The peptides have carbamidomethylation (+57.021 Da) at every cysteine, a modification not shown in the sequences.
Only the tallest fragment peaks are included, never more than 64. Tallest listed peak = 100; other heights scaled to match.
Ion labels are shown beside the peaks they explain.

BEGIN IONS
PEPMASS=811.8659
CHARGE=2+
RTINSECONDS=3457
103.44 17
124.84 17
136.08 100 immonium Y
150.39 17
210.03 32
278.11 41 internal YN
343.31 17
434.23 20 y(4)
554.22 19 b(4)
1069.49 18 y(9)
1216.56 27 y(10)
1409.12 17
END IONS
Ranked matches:
  (ac)-SYNFEELTYSEAK | 0.90
Theoretical neutral mass: 1621.7148 Da
Observed mass: 1621.717 Da

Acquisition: Enzymatic digestion was performed using trypsin. Peptides were fragmented with HCD and the spectra were recorded on Q Exactive.